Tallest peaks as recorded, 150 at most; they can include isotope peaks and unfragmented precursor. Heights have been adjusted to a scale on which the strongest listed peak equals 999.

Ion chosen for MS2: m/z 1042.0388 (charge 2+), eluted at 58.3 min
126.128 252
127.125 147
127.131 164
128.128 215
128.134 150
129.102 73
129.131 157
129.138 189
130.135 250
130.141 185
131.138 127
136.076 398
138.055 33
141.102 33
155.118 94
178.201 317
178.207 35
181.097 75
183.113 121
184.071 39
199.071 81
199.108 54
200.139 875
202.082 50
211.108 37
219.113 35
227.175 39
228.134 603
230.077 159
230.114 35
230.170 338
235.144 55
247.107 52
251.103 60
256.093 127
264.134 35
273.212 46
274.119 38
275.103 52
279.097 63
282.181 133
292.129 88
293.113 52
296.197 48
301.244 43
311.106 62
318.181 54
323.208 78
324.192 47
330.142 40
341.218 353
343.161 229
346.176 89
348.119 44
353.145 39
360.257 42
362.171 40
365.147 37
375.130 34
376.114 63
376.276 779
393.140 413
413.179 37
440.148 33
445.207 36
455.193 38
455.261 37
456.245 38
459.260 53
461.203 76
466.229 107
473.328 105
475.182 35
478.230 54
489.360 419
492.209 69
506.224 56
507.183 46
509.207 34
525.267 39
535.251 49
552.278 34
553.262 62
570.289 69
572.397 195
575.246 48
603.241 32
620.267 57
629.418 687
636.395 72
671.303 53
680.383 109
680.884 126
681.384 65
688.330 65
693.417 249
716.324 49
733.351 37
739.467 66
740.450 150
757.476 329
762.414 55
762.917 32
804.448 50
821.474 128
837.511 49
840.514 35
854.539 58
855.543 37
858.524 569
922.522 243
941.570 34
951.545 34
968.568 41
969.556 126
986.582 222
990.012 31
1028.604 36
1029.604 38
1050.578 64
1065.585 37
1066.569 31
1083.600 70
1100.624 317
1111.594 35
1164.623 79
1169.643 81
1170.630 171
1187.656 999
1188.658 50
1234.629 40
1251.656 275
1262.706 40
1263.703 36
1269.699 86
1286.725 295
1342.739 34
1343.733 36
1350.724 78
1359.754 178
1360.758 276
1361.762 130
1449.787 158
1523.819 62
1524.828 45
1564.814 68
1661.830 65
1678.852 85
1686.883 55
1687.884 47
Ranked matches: {"NLINDYVSNQTQGM(ox)IK(tmt)": "99%"}
Molecular formula: C86[13C]4H148N23[15N]O30S | Cleavages seen: 14 of 15 | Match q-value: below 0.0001 | Protein: Serine protease inhibitor A3K (Serpina3k, P07759) | Species: Mus musculus | Residues the ladder does not order: N1-L2
Peaks accounted for:
ion	m/z
y1	376.276
y2	489.360
y3	636.395
y4	693.417
y5	821.474
y6	922.522
y7	1050.578
y8	1164.623
y9	1251.656
y10	1350.724
b2	228.134
b3	341.218
b4	455.261
b5	570.289
b6	733.351
y3-CH4SO	572.397
y4-CH4SO	629.418
y5-CH4SO	757.476
y5-NH3	804.448
y6-CH4SO	858.524
y7-CH4SO	986.582
y8-CH4SO	1100.624
y9-CH4SO	1187.656
y9-NH3	1234.629
y10-CH4SO	1286.725
y11-CH4SO	1449.787
y12-CH4SO	1564.814
y13-CH4SO	1678.852
b2-NH3	211.108
b3-H2O	323.208
b3-NH3	324.192
b5-H2O	552.278
b5-NH3	553.262
b6-NH3	716.324
a2	200.139
SNQ internal	330.142
IND internal	343.161
NDY internal	393.140
LIND internal	456.245
NDYV internal	492.209
INDY internal	506.224
Imm-Y	136.076
tag ion	230.170
reporter ion	126.128
reporter ion	127.125
reporter ion	127.131
reporter ion	128.128
reporter ion	128.134
reporter ion	129.131
reporter ion	129.138
reporter ion	130.135
reporter ion	130.141
reporter ion	131.138
y9-CH4SO M+1	1188.658

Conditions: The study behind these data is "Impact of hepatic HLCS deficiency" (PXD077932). Organism(s): Mus musculus. The enzyme used for digestion was trypsin. Peptides were fragmented with HCD and the spectra were recorded on Orbitrap Fusion Lumos.